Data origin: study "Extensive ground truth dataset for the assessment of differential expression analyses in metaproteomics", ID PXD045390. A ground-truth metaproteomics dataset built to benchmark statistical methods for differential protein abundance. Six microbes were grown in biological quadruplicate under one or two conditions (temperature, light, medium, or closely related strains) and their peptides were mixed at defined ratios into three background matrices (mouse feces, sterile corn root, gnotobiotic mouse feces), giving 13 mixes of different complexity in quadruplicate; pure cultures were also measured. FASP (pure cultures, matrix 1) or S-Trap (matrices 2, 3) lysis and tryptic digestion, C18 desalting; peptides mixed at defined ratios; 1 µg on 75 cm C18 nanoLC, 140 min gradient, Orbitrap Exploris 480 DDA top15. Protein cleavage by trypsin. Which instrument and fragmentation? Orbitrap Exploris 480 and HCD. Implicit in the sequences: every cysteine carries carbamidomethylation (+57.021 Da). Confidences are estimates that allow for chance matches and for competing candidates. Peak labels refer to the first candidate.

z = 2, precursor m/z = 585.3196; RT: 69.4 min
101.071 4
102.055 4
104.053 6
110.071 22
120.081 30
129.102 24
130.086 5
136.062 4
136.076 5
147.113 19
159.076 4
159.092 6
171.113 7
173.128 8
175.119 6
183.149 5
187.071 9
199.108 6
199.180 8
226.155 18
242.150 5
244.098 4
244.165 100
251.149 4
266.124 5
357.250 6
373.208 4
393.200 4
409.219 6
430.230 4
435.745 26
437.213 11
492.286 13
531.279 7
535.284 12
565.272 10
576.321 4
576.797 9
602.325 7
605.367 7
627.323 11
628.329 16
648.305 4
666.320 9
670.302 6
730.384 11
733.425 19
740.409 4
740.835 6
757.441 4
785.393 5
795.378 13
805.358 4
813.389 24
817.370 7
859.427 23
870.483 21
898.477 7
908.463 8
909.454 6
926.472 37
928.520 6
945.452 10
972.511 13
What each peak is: 101.071 (Imm-Q) | 102.055 (Imm-E) | 110.071 (Imm-H) | 120.081 (Imm-F) | 129.102 (y1-H2O) | 130.086 (y1-NH3) | 147.113 (y1) | 159.076 (a2) | 187.071 (b2) | 226.155 (y2-H2O) | 244.165 (y2) | 251.149 (int. IH) | 266.124 (int. HQ) | 357.250 (y3) | 409.219 (a4) | 435.745 (y7++) | 437.213 (b4) | 492.286 (y8++) | 565.272 (b5) | 605.367 (y5) | 648.305 (b6-H2O) | 666.320 (b6) | 733.425 (y6) | 785.393 (a7) | 795.378 (b7-H2O) | 813.389 (b7) | 870.483 (y7) | 898.477 (a8) | 908.463 (b8-H2O) | 909.454 (b8-NH3) | 926.472 (b8)
Sequence: GEIHQTFLPK
Confidence: very strong
Close rivals: none in contention
Mods: none; Chemical formula: C54H84N14O15; Calculated mass: 1168.6241 Da; Mass error: +0.5 ppm; Intensity explained: 66%; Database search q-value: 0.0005; Specificity: one end was not made by the enzyme; Order taken from the database: G1-E2